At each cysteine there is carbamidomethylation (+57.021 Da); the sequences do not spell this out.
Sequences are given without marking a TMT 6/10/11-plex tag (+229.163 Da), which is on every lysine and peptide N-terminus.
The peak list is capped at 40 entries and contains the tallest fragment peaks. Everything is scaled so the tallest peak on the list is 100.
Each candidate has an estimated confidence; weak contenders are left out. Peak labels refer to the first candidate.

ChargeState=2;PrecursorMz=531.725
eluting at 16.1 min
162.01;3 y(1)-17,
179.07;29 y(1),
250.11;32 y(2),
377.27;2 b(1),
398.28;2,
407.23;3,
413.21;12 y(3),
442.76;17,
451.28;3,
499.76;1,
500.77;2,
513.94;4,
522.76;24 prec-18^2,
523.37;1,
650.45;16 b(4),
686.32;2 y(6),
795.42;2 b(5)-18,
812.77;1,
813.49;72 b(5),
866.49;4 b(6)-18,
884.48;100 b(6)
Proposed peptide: M[Oxidation]DGTYAC [0.99]
Elemental formula: C40[13C]4H68N9[15N]O16S2
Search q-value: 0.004
Protein: Filamin-B (FLNB, O75369)
Taxon: Homo sapiens
Observed mass: 1061.435 Da
Peptide ends: one end was not made by the enzyme
Residues the ladder does not order: D2-T4

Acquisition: The sample originates from Homo sapiens. Recorded for this sample: run type: fraction series; strain: Jurkat; material: cells; health: T-cell acute lymphoblastic leukemia cell line; time: 4 hours; tmt channels: vehicle (DMSO) x3, ALV1 1 µM, ALV2 1 µM; fraction: 10. Enzymatic digestion was performed using trypsin. Data were collected with CID fragmentation on Orbitrap Fusion Lumos. Fragments were measured at unit resolution, so match them within 0.5 m/z.